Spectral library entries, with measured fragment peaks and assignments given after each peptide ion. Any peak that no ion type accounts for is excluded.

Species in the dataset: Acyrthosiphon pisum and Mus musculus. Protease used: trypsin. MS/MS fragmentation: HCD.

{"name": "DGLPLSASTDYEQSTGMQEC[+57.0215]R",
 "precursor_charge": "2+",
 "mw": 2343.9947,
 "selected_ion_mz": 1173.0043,
 "data": [[175.119, 195, "y1"], [183.149, 890, "int LP-28"], [211.144, 514, "int LP"], [280.166, 344, "int PLS-18"], [286.140, 238, "b3"], [298.176, 514, "int PLS"], [335.150, 363, "y2"], [369.213, 187, "int PLSA"], [383.193, 206, "b4"], [456.245, 85, "int PLSAS"], [464.192, 170, "y3"], [592.250, 262, "y4"], [723.291, 130, "y5"], [780.312, 533, "y6"], [881.360, 428, "y7"], [968.393, 843, "y8"], [1078.441, 83, "y9-18"], [1079.426, 216, "y9-17"], [1096.452, 729, "y9"], [1207.484, 85, "y10-18"], [1225.494, 631, "y10"], [1388.557, 1000, "y11"], [1486.559, 85, "y12-17"], [1503.584, 557, "y12"], [1604.631, 521, "y13"], [1673.654, 94, "y14-18"], [1691.664, 882, "y14"], [1762.700, 421, "y15"], [1849.732, 461, "y16"]]}
Confidence: firm, 99%